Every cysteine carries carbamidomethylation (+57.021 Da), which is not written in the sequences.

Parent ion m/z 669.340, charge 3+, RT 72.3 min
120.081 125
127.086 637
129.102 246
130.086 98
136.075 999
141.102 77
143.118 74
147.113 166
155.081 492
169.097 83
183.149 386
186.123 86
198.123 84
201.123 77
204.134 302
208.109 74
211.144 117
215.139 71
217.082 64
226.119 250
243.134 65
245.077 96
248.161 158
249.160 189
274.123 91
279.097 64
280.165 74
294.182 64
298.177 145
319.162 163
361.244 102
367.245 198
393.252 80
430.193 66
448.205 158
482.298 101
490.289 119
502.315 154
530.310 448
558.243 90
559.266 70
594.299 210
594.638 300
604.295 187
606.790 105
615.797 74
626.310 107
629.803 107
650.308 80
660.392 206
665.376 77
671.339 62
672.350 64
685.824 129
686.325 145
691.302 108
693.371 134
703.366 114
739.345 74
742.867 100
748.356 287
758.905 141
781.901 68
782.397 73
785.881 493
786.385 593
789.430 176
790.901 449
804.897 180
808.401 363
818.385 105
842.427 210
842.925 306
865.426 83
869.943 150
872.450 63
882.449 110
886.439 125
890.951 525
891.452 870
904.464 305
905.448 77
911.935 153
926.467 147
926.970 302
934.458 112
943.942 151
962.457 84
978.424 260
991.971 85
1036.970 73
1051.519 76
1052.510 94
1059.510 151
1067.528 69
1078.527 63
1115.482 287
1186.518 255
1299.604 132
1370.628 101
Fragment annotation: 891.45 is y17++ iso1 | 127.09 is a2+ | 786.39 is y15++ iso1 | 890.95 is y17++ | 785.88 is y15++ | 155.08 is b2+ | 842.93 is y16++ iso1 | 204.13 is y2+ | 926.97 is y18++ iso1 | 594.64 is y17+++ iso1 | 1115.48 is y10+ | 978.42 is y9+ | 1186.52 is y11+ | 226.12 is b3+ | 129.10 is y1-H2O+ | 842.43 is y16++ | 594.30 is y17+++ | 604.30 is y6+ | 147.11 is y1+ | 319.16 is y3+ | 448.21 is y4+ | 926.47 is y18++ | 298.18 is int PLS | 686.33 is y13++ iso1 | 1299.60 is y12+ | 685.82 is y13++ | 703.37 is y7+ | 818.39 is y8+ | 482.30 is int PLSLA | 1370.63 is y13+ | 130.09 is y1-NH3+ | 558.24 is y10++ | 186.12 is y2-H2O+ | 198.12 is a3+ | 650.31 is y12++ | 280.17 is int PLS-H2O | 208.11 is b3-H2O+ | 430.19 is y4-H2O+
Potential peptides:
1. GPAPLSLALAHCDVGVEDGK: almost certain
PTMs: only the fixed ones
Chemical formula: C86H140N24O29S
Monoisotopic mass: 2004.9939 Da
Neutral mass: 2004.998 Da
Order taken from the database: G1-P2, S6-L7, G15-V16

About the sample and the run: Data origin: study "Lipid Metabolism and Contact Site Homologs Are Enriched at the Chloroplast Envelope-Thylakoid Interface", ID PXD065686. The sample material stems from Lathyrus oleraceus. The study asks how lipids move from the chloroplast envelope to the thylakoid membrane, testing for direct membrane contacts. Pea chloroplast membranes were split into inner envelope and thylakoid fractions and then separated on continuous sucrose gradients. Serial gradient fractions were profiled by proteomics to find proteins enriched in an intermediate-density membrane population. Conditions of this sample: material: chloroplast membrane fraction; extract: sucrose gradient membrane fraction, in-gel tryptic digest. Peptides were generated by digestion with trypsin. These spectra were measured on Orbitrap Eclipse.